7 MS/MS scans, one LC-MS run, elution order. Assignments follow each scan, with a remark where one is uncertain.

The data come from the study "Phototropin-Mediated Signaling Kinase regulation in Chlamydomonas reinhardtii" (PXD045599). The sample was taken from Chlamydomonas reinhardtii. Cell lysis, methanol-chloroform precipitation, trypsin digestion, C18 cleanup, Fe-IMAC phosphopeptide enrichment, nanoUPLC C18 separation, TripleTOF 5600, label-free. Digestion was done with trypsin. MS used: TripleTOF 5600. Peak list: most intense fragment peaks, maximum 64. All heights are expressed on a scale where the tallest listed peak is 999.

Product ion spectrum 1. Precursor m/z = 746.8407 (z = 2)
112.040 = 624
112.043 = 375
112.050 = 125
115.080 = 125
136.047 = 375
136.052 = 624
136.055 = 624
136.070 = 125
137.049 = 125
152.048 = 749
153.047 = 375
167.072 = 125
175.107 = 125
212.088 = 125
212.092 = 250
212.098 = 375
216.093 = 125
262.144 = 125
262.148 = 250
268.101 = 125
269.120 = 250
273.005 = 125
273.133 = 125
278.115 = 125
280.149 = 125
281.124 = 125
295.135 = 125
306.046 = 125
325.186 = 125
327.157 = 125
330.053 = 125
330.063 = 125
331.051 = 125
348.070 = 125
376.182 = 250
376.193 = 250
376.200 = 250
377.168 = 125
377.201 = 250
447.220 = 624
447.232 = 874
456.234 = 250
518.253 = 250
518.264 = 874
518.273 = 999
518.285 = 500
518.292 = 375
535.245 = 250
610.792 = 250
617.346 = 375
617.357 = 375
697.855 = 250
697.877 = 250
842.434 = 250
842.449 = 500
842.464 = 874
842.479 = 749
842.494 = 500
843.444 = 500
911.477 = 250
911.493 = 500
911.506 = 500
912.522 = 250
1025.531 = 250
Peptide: TGGGPNS(ph)PQVAANSR (0.99)
Monoisotopic mass: 1491.6467 Da; Protein match: guanylate cyclase (CHLRE_16g649050v5, A0A2K3CSP9)
Assignments: 262.148 (y2), 325.186 (PQV internal), 376.193 (y3), 447.232 (y4), 456.234 (y9-H3PO4^2+), 518.264 (y5), 617.346 (y6), 697.855 (precursor-H3PO4^2+), 842.449 (y8), 911.477 (y9-H3PO4), 1025.531 (y10-H3PO4)

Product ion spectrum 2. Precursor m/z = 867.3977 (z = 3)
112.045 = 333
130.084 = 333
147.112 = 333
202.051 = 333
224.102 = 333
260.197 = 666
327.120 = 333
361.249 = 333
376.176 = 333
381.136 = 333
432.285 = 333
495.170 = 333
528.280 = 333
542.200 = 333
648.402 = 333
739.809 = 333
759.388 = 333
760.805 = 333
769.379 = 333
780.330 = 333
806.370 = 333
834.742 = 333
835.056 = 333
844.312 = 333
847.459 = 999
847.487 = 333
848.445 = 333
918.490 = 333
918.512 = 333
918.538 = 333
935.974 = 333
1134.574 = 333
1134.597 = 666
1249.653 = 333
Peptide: AM(ox)EM(ox)HPDKVS(ph)IDDTAAQESATLK (0.90)
Monoisotopic mass: 2599.1183 Da; Protein match: J domain-containing protein (CHLRE_02g110250v5, A0A2K3E2V5)
Assignments: 130.084 (y1-NH3), 147.112 (y1), 260.197 (y2), 361.249 (y3), 432.285 (y4), 495.170 (b4), 759.388 (y7-NH3), 806.370 (y15-NH3^2+), 834.742 (precursor-H3PO4^3+), 844.312 (b7), 847.459 (y8), 918.490 (y9), 935.974 (y18-H3PO4^2+), 1134.574 (y11)

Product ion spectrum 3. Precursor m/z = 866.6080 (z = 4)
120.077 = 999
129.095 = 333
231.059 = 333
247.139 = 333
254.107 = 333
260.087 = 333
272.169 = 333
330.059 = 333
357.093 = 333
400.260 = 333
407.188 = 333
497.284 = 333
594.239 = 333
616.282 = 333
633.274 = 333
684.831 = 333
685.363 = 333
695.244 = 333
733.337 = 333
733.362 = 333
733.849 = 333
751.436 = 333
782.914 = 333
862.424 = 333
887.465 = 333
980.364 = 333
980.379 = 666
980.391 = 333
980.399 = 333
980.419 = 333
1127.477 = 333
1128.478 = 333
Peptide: KYDDEVDDFS(ph)DDGS(ph)DVPLSDSDSEDRKPR (0.15); else KYDDEVDDFS(ph)DDGSDVPLS(ph)DSDSEDRKPR (0.10); else KYDDEVDDFS(ph)DDGSDVPLSDS(ph)DSEDRKPR (0.10); else KYDDEVDDFSDDGS(ph)DVPLS(ph)DSDSEDRKPR (0.05)
The site of the modification is ambiguous.
Assignments under the best match: 120.077 (imm. F), 272.169 (y2), 400.260 (y3), 407.188 (b3), 887.465 (y7), 980.379 (b8)

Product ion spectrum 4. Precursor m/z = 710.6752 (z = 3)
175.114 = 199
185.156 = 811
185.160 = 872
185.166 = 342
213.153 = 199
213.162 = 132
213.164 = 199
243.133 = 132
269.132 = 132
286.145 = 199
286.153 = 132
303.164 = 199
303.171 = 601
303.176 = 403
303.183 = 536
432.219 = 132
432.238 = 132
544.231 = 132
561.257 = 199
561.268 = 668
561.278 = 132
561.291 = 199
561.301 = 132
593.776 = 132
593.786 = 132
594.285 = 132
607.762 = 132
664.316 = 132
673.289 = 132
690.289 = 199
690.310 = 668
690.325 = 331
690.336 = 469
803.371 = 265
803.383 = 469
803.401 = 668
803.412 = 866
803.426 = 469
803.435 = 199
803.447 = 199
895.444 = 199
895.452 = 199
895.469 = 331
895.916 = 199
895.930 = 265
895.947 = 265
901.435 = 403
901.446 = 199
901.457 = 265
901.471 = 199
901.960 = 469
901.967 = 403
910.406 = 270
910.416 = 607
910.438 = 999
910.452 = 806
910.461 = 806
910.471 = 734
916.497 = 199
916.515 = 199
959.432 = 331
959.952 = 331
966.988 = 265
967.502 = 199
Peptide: VLS(ph)SQNGREYLLEEEQR (0.55); else VLSS(ph)QNGREYLLEEEQR (0.40); else VLSSQNGREY(ph)LLEEEQR (0.05)
The site of the modification is ambiguous.
Assignments under the best match: 185.166 (a2), 213.162 (b2), 286.153 (y2-NH3), 303.176 (y2), 432.219 (y3), 544.231 (y4-NH3), 561.257 (y4), 607.762 (b10^2+), 664.316 (b11^2+), 673.289 (y5-NH3), 690.310 (y5), 803.383 (y6), 910.438 (y15-H3PO4^2+), 959.432 (y15^2+), 966.988 (y16-H3PO4^2+)

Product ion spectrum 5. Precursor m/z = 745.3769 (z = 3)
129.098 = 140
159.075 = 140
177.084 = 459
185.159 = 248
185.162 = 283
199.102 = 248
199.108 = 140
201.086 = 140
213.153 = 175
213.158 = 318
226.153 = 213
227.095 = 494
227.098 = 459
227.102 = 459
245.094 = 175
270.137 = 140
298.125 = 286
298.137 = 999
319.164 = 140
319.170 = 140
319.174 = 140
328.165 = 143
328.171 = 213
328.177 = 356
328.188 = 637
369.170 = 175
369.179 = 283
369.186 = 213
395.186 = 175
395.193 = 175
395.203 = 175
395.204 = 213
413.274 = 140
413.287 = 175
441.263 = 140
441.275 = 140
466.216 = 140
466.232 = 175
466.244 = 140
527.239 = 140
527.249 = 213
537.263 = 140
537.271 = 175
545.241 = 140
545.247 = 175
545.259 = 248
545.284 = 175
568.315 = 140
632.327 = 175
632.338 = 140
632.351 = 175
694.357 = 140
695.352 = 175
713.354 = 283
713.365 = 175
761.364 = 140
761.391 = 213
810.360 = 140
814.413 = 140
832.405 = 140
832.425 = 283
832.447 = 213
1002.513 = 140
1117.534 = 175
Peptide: LVDLPKSTATSGVAT(ph)PAPEAASA (0.20); else LVDLPKSTATS(ph)GVATPAPEAASA (0.20); else LVDLPKSTAT(ph)SGVATPAPEAASA (0.20); else LVDLPKS(ph)TATSGVATPAPEAASA (0.15)
The site of the modification is ambiguous.
Assignments under the best match: 159.075 (y2-H2O), 177.084 (y2), 185.162 (a2), 213.158 (b2), 319.164 (y4), 328.188 (b3), 369.179 (APEA internal), 395.193 (PAPE internal), 441.275 (b4), 466.232 (PAPEA internal), 527.249 (y6-H2O), 537.271 (PAPEAA internal), 545.259 (y6), 695.352 (y8-H2O), 713.354 (y8), 761.391 (b15^2+)

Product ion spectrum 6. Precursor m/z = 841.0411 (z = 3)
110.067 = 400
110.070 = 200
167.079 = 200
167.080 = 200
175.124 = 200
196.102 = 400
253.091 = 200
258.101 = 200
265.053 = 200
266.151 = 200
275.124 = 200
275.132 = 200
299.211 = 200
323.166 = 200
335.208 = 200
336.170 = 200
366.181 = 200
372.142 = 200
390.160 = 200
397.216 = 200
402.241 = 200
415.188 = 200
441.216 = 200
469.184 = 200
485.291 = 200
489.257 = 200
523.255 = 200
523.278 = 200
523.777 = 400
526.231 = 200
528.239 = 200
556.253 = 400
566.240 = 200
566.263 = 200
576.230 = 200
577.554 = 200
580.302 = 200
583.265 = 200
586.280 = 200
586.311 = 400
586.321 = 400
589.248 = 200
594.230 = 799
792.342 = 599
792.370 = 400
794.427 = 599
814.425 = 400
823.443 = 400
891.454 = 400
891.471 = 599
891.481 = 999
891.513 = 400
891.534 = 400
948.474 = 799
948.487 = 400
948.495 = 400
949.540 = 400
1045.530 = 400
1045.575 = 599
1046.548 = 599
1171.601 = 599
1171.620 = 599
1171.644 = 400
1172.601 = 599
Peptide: TPHHDGFPS(ph)PVGS(ph)PGPGSFTVQR (0.90)
Monoisotopic mass: 2520.0625 Da
Assignments: 110.070 (imm. H), 336.170 (b3), 402.241 (y3), 485.291 (y4-H2O), 523.278 (y10^2+), 528.239 (b10-H3PO4^2+), 792.342 (b7), 794.427 (y7), 891.471 (y8), 948.487 (y9), 1045.530 (y10), 1171.601 (y12-H3PO4), 1172.601 (y12-H3PO4 M+1)

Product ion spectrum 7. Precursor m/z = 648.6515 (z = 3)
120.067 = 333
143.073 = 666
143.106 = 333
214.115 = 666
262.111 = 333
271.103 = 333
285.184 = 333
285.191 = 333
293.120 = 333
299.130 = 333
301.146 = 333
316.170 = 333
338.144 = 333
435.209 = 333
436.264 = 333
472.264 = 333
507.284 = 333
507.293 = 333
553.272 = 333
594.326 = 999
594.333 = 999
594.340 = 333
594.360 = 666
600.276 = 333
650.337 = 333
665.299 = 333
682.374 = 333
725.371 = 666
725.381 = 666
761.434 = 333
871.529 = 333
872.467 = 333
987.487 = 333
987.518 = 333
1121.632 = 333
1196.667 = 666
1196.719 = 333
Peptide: AAAVGGGS(ph)PPLNFMSAAAFK (0.90)
Monoisotopic mass: 1942.9012 Da; Protein match: Protein kinase domain-containing protein (CHLRE_07g355400v5, A0A2K3DLM8)
Assignments: 214.115 (b3), 436.264 (y4), 507.293 (y5), 553.272 (b8-H3PO4), 594.326 (y6), 650.337 (b9-H3PO4), 725.371 (y7)